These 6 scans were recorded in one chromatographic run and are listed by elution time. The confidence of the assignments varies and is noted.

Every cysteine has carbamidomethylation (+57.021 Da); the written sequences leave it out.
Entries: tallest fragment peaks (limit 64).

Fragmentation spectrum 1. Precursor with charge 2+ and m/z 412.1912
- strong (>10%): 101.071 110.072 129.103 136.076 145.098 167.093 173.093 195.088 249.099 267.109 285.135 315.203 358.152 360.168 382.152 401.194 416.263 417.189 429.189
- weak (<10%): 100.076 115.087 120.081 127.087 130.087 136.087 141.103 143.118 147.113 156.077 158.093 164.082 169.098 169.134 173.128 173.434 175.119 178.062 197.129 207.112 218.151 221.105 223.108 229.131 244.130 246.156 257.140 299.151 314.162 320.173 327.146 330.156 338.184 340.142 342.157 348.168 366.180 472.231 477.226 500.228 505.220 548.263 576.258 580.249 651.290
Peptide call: TAAYGHFG (secure)
PTMs: none; Calculated monoisotopic mass: 822.3661 Da; Share of listed intensity explained: 60%; Backbone bonds with an ion: 5 of 7; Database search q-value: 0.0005; Measured neutral mass: 822.368 Da
Assignments: 223.108 y2; 360.168 y3; 417.189 y4; 580.249 y5; 651.290 y6; 173.093 b2; 244.130 b3; 342.157 y3-H2O; 145.098 a2; 167.093 int(GH-CO); 195.088 int(GH); 257.140 int(HF-CO); 285.135 int(HF); 358.152 int(YGH); 429.189 int(AYGH); 505.220 int(YGHF); 110.072 immonium H; 120.081 immonium F; 136.076 immonium Y

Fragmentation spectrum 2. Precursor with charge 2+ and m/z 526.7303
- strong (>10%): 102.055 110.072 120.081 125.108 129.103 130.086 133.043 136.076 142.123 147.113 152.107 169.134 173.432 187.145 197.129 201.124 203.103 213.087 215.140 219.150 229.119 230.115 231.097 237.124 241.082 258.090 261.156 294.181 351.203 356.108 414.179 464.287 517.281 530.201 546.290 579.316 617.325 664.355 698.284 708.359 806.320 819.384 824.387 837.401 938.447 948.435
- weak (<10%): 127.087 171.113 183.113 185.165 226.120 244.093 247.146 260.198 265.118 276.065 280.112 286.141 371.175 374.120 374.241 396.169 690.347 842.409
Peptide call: unidentified
Measured neutral mass: 1051.446 Da

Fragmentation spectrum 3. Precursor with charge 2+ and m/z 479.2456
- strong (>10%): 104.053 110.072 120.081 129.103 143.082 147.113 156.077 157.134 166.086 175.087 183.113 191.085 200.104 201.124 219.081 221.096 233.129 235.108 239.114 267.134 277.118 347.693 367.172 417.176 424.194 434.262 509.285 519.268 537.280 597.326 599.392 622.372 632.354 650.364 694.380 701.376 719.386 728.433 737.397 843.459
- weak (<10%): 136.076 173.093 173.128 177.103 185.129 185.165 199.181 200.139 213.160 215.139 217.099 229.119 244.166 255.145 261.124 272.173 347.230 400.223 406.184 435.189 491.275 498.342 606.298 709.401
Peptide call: HTGAGILSMA (secure)
PTMs: none; Calculated monoisotopic mass: 956.4750 Da; Share of listed intensity explained: 48%; Backbone bonds with an ion: 6 of 9; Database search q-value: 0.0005; Measured neutral mass: 956.477 Da
Assignments: 221.096 y2; 239.114 b2; 367.172 b4; 424.194 b5; 537.280 b6; 650.364 b7; 737.397 b8; 406.184 b5-H2O; 519.268 b6-H2O; 632.354 b7-H2O; 509.285 a6; 622.372 a7; 709.401 a8; 173.128 int(LS-CO); 183.113 int(LS-H2O); 191.085 int(SM-CO); 201.124 int(LS); 219.081 int(SM); 104.053 immonium M; 110.072 immonium H

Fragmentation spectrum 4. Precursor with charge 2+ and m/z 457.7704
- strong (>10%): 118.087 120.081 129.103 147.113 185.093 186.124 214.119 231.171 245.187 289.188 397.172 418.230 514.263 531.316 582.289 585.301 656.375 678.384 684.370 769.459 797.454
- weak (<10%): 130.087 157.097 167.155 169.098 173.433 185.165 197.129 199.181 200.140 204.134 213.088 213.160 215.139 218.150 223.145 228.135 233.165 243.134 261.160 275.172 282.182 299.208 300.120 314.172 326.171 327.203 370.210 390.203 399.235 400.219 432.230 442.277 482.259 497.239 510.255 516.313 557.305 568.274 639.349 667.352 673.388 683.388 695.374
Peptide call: RIEDAVLV (secure)
PTMs: none; Calculated monoisotopic mass: 913.5233 Da; Share of listed intensity explained: 49%; Backbone bonds with an ion: 5 of 7; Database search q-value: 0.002; Measured neutral mass: 913.526 Da
Assignments: 118.087 y1; 231.171 y2; 399.235 b3; 514.263 b4; 585.301 b5; 684.370 b6; 797.454 b7; 213.160 y2-H2O; 497.239 b4-NH3; 568.274 b5-NH3; 557.305 a5; 656.375 a6; 769.459 a7

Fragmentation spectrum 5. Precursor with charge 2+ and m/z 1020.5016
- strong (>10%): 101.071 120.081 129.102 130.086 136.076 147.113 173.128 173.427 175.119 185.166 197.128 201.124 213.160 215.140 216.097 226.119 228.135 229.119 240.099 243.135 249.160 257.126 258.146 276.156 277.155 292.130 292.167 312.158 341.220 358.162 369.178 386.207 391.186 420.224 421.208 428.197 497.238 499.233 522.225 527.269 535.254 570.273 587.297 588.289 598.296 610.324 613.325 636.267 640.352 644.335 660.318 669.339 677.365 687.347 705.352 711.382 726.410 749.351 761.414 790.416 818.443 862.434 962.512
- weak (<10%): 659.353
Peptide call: KYQN(+0.98)GILSDSAILNMDEK (secure)
PTMs: deamidation on N4; Calculated monoisotopic mass: 2038.9881 Da; Share of listed intensity explained: 42%; Backbone bonds with an ion: 12 of 17; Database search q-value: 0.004; Measured neutral mass: 2038.989 Da
Assignments: 147.113 y1; 276.156 y2; 391.186 y3; 522.225 y4; 636.267 y5; 749.351 y6; 862.434 y7; 292.167 b2; 420.224 b3; 535.254 b4; 705.352 b6; 818.443 b7; 129.102 y1-H2O; 130.086 y1-NH3; 258.146 y2-H2O; 687.347 b6-H2O; 677.365 a6; 341.220 int(ILN); 101.071 immonium Q; 136.076 immonium Y

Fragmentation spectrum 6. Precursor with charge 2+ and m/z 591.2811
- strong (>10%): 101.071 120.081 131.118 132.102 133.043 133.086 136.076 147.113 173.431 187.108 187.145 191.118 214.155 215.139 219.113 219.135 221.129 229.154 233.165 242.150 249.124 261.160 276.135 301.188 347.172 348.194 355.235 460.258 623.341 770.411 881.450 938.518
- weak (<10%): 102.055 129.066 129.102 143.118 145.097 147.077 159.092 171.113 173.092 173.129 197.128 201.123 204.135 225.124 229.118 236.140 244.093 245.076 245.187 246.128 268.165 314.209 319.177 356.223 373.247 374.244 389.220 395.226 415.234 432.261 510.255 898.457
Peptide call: TFVADGGECLI (uncertain)
Measured neutral mass: 1180.548 Da
Assignments: 132.102 y1; 245.187 y2; 249.124 b2; 348.194 b3; 221.129 a2; 102.055 immonium E; 120.081 immonium F; 133.043 immonium C(cam)

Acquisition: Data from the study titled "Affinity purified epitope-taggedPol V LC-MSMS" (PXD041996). The sample derives from Arabidopsis thaliana. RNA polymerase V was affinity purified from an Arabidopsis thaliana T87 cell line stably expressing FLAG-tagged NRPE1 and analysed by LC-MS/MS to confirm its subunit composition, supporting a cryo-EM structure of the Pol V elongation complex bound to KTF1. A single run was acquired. Recorded for this sample: strain: T87 cell line; material: cultured cells; genotype: stably expressing 3xFLAG-10xHis-NRPE1 and GFP; extract: anti-FLAG affinity purified Pol V complex; medium: JPL3 medium. Enzymatic digestion was performed using trypsin. Mass spectrometer: Q Exactive. Fragmentation method: HCD.